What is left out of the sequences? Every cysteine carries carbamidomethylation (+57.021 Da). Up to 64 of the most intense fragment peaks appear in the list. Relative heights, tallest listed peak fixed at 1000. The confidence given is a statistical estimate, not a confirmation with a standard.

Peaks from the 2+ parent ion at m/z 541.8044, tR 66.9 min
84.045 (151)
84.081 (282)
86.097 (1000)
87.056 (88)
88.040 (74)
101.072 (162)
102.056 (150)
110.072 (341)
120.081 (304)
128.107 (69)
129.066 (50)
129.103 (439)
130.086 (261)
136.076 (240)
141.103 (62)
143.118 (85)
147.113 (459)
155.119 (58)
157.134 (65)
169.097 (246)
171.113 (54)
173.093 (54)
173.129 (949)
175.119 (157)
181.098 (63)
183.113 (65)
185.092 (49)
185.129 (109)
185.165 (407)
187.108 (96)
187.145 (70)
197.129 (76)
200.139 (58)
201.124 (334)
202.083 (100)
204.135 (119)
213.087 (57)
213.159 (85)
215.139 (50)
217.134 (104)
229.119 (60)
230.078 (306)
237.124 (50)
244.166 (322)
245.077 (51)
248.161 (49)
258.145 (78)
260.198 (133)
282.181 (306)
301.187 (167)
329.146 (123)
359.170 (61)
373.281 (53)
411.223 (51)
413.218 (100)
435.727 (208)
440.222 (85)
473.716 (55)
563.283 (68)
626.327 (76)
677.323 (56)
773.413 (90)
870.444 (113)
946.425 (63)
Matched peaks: 147.113 is y1 +K; 413.218 is y3 +HE; 626.327 is y5 +NV; 870.444 is y7 +PF; 435.727 is y7 2+; 213.159 is b2 +VL; 129.103 is y1-H2O; 130.086 is y1-NH3; 258.145 is y2-H2O; 185.165 is a2; 359.170 is internal PFN; 84.045 is E-H2O immonium; 84.081 is K-NH3 immonium; 86.097 is L/I immonium; 87.056 is N immonium; 102.056 is E immonium; 110.072 is H immonium; 120.081 is F immonium
Putative IDs:
1. VLPFNVHEK (0.90)
Mods: none | Formula: C51H79N13O13 | Error: +2.0 ppm | Intensity explained: 44% | Neutral mass: 1081.594 Da | Order not fixed by the main ion series: V1-L2, P3-F4, N5-V6, H7-E8

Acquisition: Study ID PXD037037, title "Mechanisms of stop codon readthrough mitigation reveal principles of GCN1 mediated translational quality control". The study's record names Caenorhabditis elegans and Homo sapiens. Digested with trypsin. The measurements used Q Exactive HF as the mass spectrometer and HCD for fragmentation.